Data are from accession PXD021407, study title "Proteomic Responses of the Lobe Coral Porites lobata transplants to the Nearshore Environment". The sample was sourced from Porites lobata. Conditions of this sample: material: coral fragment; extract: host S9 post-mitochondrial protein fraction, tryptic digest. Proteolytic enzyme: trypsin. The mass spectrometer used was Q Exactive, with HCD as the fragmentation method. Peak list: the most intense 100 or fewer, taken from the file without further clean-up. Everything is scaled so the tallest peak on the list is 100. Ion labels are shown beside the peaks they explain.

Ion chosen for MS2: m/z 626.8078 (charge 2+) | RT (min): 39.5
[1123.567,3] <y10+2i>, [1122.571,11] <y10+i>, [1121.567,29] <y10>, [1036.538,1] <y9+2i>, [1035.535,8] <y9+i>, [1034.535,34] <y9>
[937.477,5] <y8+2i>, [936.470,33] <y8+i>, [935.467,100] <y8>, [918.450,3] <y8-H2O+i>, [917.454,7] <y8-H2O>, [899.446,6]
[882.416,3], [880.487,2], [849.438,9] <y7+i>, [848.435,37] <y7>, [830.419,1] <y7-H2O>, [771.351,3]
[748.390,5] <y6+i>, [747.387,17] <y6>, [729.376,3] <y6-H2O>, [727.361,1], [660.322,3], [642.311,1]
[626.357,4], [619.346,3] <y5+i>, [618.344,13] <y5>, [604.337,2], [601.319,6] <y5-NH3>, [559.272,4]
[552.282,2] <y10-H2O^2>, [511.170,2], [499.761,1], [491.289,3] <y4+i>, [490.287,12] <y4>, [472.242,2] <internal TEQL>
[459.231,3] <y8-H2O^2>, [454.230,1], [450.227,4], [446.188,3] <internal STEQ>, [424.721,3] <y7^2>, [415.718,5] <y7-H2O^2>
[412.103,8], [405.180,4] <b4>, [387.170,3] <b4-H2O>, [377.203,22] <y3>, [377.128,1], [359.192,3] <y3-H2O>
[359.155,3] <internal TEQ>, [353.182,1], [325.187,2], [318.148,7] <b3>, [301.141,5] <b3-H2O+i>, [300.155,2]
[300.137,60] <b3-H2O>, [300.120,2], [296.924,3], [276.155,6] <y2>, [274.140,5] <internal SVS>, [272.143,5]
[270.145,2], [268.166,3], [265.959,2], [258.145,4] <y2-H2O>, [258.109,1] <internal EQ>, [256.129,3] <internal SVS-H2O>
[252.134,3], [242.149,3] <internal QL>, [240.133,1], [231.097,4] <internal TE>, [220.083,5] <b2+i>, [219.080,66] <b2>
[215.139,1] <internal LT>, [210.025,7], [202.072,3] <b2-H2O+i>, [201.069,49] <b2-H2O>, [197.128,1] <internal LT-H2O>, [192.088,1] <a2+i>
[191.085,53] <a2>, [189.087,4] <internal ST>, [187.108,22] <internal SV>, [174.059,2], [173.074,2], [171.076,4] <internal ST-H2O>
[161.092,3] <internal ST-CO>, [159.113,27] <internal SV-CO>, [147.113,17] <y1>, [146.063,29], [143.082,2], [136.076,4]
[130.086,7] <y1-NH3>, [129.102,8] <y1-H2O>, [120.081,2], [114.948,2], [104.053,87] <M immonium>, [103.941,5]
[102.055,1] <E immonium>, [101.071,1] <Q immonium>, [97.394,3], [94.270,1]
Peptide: MSVSTEQLTEK - almost certain
Modifications: none
Molecular formula: C51H89N13O21S
Calculated mass: 1251.6017 Da
Explained intensity: 87%
Cleavages seen: 10 of 10
Protein: SUMO-activating enzyme subunit 1 (PLOB_00023558, A0ABN8NMJ0)
Observed mass: 1251.601 Da
Order not shown by the fragments: none